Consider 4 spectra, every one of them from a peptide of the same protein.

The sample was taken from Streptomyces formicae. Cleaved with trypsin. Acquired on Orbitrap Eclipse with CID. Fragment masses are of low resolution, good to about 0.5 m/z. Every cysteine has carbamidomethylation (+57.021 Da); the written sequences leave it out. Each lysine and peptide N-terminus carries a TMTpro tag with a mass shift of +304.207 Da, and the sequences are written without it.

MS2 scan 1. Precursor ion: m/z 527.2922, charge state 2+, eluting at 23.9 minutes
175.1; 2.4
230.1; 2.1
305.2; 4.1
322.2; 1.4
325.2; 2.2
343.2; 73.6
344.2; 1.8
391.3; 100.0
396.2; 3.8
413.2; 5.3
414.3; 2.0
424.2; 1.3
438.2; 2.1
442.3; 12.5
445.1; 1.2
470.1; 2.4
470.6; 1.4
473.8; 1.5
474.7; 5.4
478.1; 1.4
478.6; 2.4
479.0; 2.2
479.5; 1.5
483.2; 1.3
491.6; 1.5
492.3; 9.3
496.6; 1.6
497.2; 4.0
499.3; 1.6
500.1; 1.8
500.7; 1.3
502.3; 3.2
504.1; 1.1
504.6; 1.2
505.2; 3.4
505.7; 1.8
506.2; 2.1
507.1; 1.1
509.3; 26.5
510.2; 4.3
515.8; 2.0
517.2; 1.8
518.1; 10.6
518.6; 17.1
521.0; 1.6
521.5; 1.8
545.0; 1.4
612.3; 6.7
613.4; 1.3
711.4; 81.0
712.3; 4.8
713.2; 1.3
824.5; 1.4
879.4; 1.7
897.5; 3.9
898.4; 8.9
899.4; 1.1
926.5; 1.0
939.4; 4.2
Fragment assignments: 711.4 [b4]; 343.2 [y3]; 518.6 [parent-H2O(2+)]; 442.3 [b1]; 612.3 [y6]; 712.3 [b4 13C]; 497.2 [y5-H2O]; 175.1 [y1]; 325.2 [y3-H2O]; 613.4 [y6 13C]
ID: HPGDPAR
Confidence: 85%

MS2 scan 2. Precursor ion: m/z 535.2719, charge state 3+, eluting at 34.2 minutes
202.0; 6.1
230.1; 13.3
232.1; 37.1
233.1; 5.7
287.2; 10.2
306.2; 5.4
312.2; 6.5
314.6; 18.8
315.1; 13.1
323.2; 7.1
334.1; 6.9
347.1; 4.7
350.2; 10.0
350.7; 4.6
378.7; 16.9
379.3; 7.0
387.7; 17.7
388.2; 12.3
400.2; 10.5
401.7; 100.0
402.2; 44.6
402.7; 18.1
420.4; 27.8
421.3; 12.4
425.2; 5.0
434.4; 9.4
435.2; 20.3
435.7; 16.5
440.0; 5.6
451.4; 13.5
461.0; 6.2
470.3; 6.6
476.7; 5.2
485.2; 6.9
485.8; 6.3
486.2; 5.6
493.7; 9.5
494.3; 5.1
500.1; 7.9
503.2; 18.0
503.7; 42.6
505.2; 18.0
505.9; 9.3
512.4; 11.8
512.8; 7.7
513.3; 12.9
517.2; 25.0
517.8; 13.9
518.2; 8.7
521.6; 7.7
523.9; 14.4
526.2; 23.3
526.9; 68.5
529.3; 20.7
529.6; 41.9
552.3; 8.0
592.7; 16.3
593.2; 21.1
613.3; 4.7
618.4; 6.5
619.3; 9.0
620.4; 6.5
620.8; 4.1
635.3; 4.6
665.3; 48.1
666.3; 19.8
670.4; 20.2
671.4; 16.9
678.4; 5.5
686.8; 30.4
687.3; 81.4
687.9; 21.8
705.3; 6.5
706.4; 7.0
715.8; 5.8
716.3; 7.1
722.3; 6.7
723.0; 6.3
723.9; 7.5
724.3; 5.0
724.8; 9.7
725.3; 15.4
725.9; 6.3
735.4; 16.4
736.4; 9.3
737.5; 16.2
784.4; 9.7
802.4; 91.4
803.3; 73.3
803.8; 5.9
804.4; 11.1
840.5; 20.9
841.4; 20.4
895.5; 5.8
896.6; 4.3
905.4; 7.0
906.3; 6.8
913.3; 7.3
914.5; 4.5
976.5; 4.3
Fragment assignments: 401.7 [y8(2+) or b5(2+)]; 802.4 [y8 or b5]; 687.3 [b11(2+)]; 665.3 [b4]; 529.6 [parent-H2O(3+)]; 232.1 [y2]; 420.4 [b1]; 666.3 [b4 13C]; 505.2 [y5]; 592.7 [y12(2+)]; 400.2 [y4-H2O]; 784.4 [b5-H2O or y8-H2O]; 493.7 [b7(2+)]; 505.9 [y10(2+)]; 470.3 [y9(2+)]; 705.3 [y7]; 618.4 [y6]; 347.1 [y3]
ID: DSSAHPSISADGR
Confidence: 99%

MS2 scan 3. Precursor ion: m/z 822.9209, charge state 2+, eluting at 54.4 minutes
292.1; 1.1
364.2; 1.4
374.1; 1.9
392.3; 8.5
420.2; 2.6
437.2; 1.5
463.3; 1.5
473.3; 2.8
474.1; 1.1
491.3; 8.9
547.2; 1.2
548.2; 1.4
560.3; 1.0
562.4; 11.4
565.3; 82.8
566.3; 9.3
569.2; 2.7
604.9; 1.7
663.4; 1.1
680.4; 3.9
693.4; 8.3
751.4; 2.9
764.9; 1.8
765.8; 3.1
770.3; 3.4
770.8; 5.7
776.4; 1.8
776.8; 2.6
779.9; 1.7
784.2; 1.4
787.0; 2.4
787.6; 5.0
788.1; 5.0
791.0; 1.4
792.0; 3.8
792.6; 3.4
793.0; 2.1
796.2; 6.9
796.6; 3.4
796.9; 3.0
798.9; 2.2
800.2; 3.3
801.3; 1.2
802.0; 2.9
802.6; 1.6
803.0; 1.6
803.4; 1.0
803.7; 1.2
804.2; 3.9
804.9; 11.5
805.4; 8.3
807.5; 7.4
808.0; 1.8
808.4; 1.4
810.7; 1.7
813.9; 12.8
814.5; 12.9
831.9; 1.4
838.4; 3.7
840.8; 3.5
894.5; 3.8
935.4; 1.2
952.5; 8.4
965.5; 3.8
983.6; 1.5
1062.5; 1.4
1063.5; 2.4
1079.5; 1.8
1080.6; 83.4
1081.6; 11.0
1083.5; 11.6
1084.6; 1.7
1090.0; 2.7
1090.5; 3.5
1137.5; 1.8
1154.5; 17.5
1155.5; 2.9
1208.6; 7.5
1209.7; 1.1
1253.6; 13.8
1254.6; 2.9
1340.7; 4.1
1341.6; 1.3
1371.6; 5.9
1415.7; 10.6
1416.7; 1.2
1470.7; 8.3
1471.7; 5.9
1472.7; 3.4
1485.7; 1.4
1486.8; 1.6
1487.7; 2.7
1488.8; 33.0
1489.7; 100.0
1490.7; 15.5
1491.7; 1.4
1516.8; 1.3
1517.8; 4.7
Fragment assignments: 1080.6 [b8]; 565.3 [y5]; 1154.5 [y11]; 1253.6 [y12]; 813.9 [parent-H2O(2+)]; 1083.5 [y10]; 562.4 [b3]; 1081.6 [b8 13C]; 566.3 [y5 13C]; 491.3 [b2]; 392.3 [b1]; 952.5 [y9]; 693.4 [b4]; 1470.7 [b12]; 1208.6 [b10]; 807.5 [b5]; 1471.7 [b12 13C]; 1371.6 [b11]; 680.4 [y6]; 965.5 [b7]; 894.5 [b6]; 838.4 [y8]; 1254.6 [y12 13C]; 751.4 [y7]; 1155.5 [y11 13C]; 473.3 [b2-H2O]; 420.2 [y3-NH3]; 1063.5 [b8-NH3]; 1084.6 [y10 13C]; 1209.7 [b10 13C]; 474.1 [b2-H2O 13C]
ID: SVAMNSADGAYVR
Confidence: 99%

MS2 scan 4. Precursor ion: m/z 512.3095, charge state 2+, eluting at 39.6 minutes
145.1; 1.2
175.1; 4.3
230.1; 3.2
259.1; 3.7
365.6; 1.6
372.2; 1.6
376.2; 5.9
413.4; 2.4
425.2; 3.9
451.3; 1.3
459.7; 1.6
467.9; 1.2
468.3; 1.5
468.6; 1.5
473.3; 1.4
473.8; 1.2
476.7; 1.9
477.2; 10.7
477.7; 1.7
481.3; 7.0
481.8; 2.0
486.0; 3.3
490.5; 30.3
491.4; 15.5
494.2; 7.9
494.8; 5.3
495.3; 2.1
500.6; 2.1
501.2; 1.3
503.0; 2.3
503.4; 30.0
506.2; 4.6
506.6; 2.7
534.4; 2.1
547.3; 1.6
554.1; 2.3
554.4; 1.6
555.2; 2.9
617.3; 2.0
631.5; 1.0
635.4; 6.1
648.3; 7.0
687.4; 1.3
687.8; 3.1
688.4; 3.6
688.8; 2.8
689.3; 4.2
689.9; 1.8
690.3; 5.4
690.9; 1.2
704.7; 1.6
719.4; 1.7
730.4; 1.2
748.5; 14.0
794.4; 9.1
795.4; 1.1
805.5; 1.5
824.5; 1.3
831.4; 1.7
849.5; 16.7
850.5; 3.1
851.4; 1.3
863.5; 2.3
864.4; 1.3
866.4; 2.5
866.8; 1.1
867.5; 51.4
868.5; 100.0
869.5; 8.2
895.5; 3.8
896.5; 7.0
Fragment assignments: 490.5 [y4]; 503.4 [parent-H2O(2+)]; 849.5 [b6]; 748.5 [b5]; 477.2 [b2]; 648.3 [y6]; 635.4 [b4]; 376.2 [b1]; 506.2 [a3]; 175.1 [y1]; 259.1 [y2-NH3]; 850.5 [b6 13C]; 534.4 [b3]
ID: ATGTLTR
Confidence: 99%

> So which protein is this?
Protein TolB (KY5_5698, A0A291QGS9).

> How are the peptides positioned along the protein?
DSSAHPSISADGR (159-171), HPGDPAR (181-187), ATGTLTR (240-246), SVAMNSADGAYVR (262-274).

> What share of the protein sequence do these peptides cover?
11% coverage, from 40 of 364 residues.